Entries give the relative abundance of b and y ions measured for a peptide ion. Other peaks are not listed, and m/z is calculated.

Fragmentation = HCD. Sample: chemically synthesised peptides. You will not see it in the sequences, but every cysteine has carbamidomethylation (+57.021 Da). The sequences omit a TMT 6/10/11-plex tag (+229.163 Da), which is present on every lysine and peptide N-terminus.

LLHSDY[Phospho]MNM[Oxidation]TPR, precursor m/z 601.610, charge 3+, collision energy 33
175.12	14 y1
272.17	48 y2
297.20	66 b3(2+)
317.65	1 y5(2+)
340.72	33 b4(2+)
343.25	28 b1
373.22	25 y3
383.17	1 y6(2+)
398.23	100 b5(2+)
456.34	100 b2
504.69	1 y7(2+)
519.75	97 b6(2+)
520.25	53 y4
585.27	14 b7(2+)
593.40	44 b3
605.72	7 y9(2+)
634.30	26 y5
642.29	25 b8(2+)
674.25	4 y10(2+)
680.43	3 b4
715.81	5 b9(2+)
765.34	11 y6
766.33	5 b10(2+)
795.46	4 b5
1008.37	6 y7
1123.39	5 y8
1210.43	4 y9

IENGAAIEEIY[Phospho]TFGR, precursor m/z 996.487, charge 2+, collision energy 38
175.12	66 y1
232.14	39 y2
343.25	99 b1
379.21	24 y3
472.30	88 b2
480.26	28 y4
586.34	44 b3
643.36	40 b4
714.40	67 b5
723.29	21 y5
785.44	100 b6
836.37	36 y6
898.52	57 b7
965.41	16 y7
1027.56	47 b8
1094.46	14 y8
1156.60	54 b9
1207.54	18 y9
1269.69	18 b10
1278.58	20 y10
1349.61	9 y11
1406.64	20 y12
1512.72	6 b11
1520.68	18 y13
1613.77	3 b12
1649.72	12 y14
1817.86	11 b14

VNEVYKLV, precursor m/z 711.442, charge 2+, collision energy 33
231.17	3 y2
329.24	53 b1
443.28	16 b2
572.32	34 b3
588.43	18 y3
596.36	88 b6(2+)
652.90	100 b7(2+)
671.39	30 b4
751.49	31 y4
834.46	14 b5
850.56	19 y5
979.60	9 y6
1093.65	36 y7

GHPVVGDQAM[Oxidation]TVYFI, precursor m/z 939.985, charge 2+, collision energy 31
279.17	15 y2
287.19	2 b1
424.25	43 b2
442.23	5 y3
446.25	8 b7(2+)
510.28	30 b8(2+)
545.80	73 b9(2+)
619.31	90 b10(2+)
620.37	30 b4
669.84	100 b11(2+)
719.37	30 b12(2+)
776.46	5 b6
800.90	30 b13(2+)
860.42	2 y7
874.44	10 b14(2+)
891.49	20 b7
1019.55	18 b8
1090.58	18 b9
1237.62	5 b10
1437.74	5 b12

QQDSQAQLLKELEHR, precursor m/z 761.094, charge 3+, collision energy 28
175.12	100 y1
312.18	92 y2
358.23	32 b1
441.22	8 y3
486.29	16 b2
520.81	5 y6(2+)
554.30	24 y4
577.35	11 y7(2+)
601.31	70 b3
633.89	8 y8(2+)
683.35	16 y5
688.35	14 b4
697.92	5 y9(2+)
733.44	11 y10(2+)
799.97	16 b10(2+)
816.40	27 b5
840.98	46 y12(2+)
864.49	41 b11(2+)
887.44	19 b6
898.50	8 y13(2+)
921.03	24 b12(2+)
962.53	24 y14(2+)
985.55	59 b13(2+)
1015.50	24 b7
1040.60	30 y6
1054.08	54 b14(2+)
1128.58	14 b8
1153.69	16 y7
1241.67	14 b9
1266.77	11 y8
1465.87	8 y10

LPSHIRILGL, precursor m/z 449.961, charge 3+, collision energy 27
132.10	37 y1
189.12	37 y2
302.21	4 y3
332.70	64 b4(2+)
343.25	38 b1
389.24	9 b5(2+)
411.27	42 y7(2+)
415.29	1 y4
440.31	4 b2
467.30	40 b6(2+)
503.31	8 y9(2+)
523.84	35 b7(2+)
527.34	59 b3
571.39	41 y5
580.38	53 b8(2+)
608.89	100 b9(2+)
664.40	8 b4
684.48	56 y6
821.54	7 y7
908.57	2 y8

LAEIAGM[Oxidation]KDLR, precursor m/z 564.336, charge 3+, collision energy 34
175.12	4 y1
288.20	44 y2
343.25	2 b1
414.29	1 b2
543.33	100 b3
574.84	1 y8(2+)
656.42	2 b4
702.40	12 b9(2+)
727.46	1 b5